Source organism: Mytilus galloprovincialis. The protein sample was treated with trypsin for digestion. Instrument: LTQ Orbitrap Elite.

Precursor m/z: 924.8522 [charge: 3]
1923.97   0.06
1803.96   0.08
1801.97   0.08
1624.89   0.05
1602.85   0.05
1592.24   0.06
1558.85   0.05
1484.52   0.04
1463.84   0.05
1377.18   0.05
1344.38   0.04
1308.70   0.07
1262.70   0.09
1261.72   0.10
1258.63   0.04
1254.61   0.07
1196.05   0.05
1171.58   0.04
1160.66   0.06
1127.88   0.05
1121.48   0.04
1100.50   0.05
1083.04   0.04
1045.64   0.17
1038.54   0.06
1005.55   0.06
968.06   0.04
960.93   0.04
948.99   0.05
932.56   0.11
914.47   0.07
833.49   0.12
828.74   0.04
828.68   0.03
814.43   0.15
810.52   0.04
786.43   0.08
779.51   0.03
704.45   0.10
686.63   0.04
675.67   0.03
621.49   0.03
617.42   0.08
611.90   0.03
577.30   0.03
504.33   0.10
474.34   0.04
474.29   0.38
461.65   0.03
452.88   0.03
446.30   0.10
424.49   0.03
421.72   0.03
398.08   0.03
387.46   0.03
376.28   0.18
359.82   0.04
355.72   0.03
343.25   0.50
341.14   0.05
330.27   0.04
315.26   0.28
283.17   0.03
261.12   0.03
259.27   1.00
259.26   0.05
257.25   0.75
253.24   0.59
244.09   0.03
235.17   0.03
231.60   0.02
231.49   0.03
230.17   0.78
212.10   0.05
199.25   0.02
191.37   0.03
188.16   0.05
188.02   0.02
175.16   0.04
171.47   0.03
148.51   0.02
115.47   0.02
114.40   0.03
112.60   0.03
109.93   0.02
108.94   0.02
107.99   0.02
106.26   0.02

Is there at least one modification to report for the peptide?
Reportable modification: yes; a TMT 6/10/11-plex tag on the N-terminus, a TMT 6/10/11-plex tag on K9 and a TMT 6/10/11-plex tag on K18.

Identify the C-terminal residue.
K, that is, lysine.

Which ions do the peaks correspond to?
376.28 y1 +K(+229.16) | 504.33 y2 +Q | 617.42 y3 +L | 704.45 y4 +S | 833.49 y5 +E | 932.56 y6 +V | 1045.64 y7 +I | 1160.66 y8 +D | 1261.72 y9 +T | 343.25 b1 +(+229.16)-L | 474.29 b2 +M | 814.43 b5 +PNE | 315.26 a1 | 446.30 a2 | 786.43 a5 | 341.14 PNE internal | 914.47 PENK(+229.16)TD internal | 230.17 cleaved tag

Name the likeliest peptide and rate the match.
(+229.16)-LMPNEPENK(+229.16)TDIVESLQK(+229.16), probability 99%

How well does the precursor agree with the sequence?
Theoretical m/z = 924.8522, thus error = 0.0 ppm.

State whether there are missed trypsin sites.
Count: 1. Location: after K9.